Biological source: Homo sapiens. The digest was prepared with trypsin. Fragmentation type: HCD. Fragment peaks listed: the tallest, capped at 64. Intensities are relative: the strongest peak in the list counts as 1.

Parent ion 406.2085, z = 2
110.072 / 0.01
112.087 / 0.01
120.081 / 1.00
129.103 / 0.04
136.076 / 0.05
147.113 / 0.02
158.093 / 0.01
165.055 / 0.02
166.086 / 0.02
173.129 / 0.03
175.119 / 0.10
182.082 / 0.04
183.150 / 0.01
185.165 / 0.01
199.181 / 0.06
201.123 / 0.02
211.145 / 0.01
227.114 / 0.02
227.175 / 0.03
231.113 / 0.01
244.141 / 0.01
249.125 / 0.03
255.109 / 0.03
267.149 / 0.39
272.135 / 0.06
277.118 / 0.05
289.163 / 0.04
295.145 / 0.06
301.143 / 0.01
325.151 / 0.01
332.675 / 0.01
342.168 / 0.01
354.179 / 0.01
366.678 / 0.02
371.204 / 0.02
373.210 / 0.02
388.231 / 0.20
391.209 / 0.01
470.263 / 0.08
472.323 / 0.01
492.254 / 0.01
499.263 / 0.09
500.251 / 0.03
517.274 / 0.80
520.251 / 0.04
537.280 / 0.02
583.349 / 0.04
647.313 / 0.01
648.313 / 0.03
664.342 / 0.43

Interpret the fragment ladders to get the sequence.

The precursor is at m/z 406.2085, its charge is 2+, and its neutral mass is 810.402 Da.

y ladder (C-terminus first), start = water + proton (19.018):
y1 175.119: +156.101 = R
y2 289.163: +114.044 = N
y3 388.231: +99.068 = V
y4 517.274: +129.043 = E
y5 664.342: +147.068 = F
Remaining mass between the last y ion and MH+: 147.07 = F

Peptide match FFEVNR; calc. mass 810.402 Da.

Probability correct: 99%
Assigned peaks:
immonium F: 120.081
y4: 517.274
y5: 664.342
a2: 267.149
y3: 388.231
y1: 175.119
y4-H2O: 499.263
y2-NH3: 272.135
b2: 295.145
internal FE: 277.118
y2: 289.163
y4-NH3: 500.251
internal FE-CO: 249.125
y3-NH3: 371.204
y1-NH3: 158.093
y5-NH3: 647.313
y5²⁺: 332.675
immonium R-NH3: 112.087